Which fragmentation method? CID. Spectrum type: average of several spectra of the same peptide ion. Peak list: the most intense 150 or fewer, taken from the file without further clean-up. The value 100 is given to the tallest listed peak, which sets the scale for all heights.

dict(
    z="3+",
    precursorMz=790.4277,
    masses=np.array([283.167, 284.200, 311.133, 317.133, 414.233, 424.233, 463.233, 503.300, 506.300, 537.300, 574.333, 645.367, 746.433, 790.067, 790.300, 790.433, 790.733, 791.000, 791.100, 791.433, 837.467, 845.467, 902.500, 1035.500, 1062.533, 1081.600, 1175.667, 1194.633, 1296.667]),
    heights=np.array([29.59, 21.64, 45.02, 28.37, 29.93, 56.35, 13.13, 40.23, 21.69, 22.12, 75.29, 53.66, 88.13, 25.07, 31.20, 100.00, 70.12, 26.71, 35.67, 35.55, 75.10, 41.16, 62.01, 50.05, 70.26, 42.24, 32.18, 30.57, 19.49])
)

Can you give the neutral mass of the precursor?
First m/z − 1.00728, then × 3: 2368.261 Da.

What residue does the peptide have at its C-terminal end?
It is arginine (R).

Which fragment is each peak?
503.30 is y4; 574.33 is y5; 645.37 is y6; 746.43 is y7; 845.47 is y8; 902.50 is y9; 1062.53 is y10; 1175.67 is y11; 311.13 is b2; 424.23 is b3; 537.30 is b4; 837.47 is b8; 1081.60 is b10; 1194.63 is b11; 414.23 is y8-H2O++; 790.43 is p+++; 317.13 is internal C(+57.02)GV

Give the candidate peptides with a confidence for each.
FYLISGGVPFIIC(+57.02)GVTAATNIR (almost certain, 99%)

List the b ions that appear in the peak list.
b2, b3, b4, b8, b10 and b11.

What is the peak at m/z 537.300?
m/z 537.300, ion b4, the first 4 residues (FYLI), charge 1+.

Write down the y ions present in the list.
y4, y5, y6, y7, y8, y9, y10 and y11.